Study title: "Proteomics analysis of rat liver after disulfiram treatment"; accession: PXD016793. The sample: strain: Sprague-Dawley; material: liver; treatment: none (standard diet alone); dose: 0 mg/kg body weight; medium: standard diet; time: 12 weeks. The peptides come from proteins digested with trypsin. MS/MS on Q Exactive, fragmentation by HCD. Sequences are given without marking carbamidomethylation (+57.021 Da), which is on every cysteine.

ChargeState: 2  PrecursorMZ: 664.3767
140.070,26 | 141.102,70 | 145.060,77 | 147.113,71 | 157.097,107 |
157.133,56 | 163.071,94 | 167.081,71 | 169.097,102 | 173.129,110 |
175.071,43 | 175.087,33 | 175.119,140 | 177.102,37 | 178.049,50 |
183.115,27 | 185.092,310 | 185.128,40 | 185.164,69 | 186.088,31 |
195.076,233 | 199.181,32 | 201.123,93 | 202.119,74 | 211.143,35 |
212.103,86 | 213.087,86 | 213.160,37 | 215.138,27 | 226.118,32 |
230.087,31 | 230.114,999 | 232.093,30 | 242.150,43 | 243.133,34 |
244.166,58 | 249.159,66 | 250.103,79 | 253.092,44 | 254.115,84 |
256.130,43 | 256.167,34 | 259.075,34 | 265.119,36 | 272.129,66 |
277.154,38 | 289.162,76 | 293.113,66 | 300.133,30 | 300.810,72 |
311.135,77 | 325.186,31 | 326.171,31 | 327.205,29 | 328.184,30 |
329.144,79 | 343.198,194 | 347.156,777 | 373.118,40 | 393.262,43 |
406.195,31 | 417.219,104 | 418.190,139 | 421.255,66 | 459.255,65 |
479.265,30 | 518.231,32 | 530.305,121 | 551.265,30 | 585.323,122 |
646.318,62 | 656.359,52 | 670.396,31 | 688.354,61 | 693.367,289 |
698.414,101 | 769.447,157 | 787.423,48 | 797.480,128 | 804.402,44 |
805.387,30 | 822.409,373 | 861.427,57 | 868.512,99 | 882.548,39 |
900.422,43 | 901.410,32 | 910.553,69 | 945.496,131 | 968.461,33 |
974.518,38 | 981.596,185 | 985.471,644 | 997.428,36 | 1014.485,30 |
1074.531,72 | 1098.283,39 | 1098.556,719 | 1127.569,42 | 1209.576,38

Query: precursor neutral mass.
1326.739 Da, where the mass equals 2 times (m/z − 1.00728).

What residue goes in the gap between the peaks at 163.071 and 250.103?
Gap: 87.032 | Match: serine (S) | Residue mass: 87.032

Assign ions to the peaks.
163.071 = y2 +SG, 250.103 = y3 +S, 347.156 = y4 +P, 418.190 = y5 +A, 213.160 = b2 +IV, 585.323 = b5 +KED, 698.414 = b6 +L, 797.480 = b7 +V, 910.553 = b8 +L, 981.596 = b9 +A, 145.060 = y2-H2O, 232.093 = y3-H2O, 329.144 = y4-H2O, 1098.556 = y11-NH3, 185.164 = a2, 256.130 = internal-APS, 328.184 = internal-DLV

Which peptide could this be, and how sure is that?
* IVKEDLVLAPSSG, probability 0.99

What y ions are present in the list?
y2, y3, y4 and y5.